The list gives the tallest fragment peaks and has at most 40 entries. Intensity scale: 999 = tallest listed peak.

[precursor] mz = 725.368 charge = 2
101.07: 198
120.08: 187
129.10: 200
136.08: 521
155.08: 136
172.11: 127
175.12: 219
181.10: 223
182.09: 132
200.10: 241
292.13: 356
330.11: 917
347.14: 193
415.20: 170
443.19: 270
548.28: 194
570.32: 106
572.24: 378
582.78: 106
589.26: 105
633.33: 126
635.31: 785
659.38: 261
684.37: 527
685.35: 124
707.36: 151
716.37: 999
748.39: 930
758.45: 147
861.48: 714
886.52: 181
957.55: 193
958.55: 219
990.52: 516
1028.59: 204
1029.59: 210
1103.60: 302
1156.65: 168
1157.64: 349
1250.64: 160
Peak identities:
y1 +R	175.12
y5	548.28
y6 +S	635.31
y7 +L	748.39
y8 +I	861.48
y9 +E	990.52
y10 +L	1103.60
y11 +M[Oxidation]	1250.64
b2 +QA	200.10
b3 +M[Oxidation]	347.14
b5 +LE	589.26
b2-H2O	182.09
b3-NH3	330.11
b4-NH3	443.19
b5-NH3	572.24
a1	101.07
a2	172.11
parent-H2O²⁺	716.37
Likeliest peptide: QAM[Oxidation]LEILSTNTGR (prob. 99%)
Modifications: oxidation on M3
Molecular formula: C59H104N18O22S
Cleavages seen: 8 of 12
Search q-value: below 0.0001
Precursor neutral mass: 1448.721 Da
Likely co-fragmented peptide: YQQAAQVAQALTR (2+, m/z 724.39): b2 292.13, y6 659.38, y7 758.45, y9 957.55, y10 1028.59

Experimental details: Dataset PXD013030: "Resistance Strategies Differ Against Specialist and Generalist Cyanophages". Recorded for this sample: organism: Synechococcus; treatment: cyanophage infection. Digested with trypsin. Fragment spectra were generated by HCD and measured on Q Exactive.